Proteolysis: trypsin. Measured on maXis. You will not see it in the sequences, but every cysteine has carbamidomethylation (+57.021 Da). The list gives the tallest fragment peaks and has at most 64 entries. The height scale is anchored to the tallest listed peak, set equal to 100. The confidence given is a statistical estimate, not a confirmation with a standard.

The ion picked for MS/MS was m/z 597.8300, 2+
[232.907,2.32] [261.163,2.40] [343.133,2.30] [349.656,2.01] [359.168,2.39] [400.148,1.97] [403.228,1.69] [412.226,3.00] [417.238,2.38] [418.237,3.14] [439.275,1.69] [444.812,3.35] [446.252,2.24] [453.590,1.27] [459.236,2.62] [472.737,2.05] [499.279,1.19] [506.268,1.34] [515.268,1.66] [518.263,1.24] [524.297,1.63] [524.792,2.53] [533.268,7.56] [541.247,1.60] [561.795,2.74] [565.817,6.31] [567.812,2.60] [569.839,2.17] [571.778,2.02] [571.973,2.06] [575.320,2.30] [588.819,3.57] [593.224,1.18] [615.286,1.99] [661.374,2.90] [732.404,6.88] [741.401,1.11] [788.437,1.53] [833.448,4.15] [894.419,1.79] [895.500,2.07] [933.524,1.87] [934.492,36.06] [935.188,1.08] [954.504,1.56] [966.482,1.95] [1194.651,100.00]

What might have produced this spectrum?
{"FLTTAKDKN[+0.9840]R": "probable, 95%"}

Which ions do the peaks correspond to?
b2 261.163, y3 418.237, y8-17^2 459.236, y9^2 524.297, y4 533.268, precursor-18^2 588.819, y5 661.374, y6 732.404, y7 833.448, y8 934.492, precursor 1194.651

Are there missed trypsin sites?
Missed after K6 and K8; count 2.

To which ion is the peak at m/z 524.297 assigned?
The annotation at m/z 524.297 is y9^2, which stands for the last 9 residues (LTTAKDKNR), charge 2+.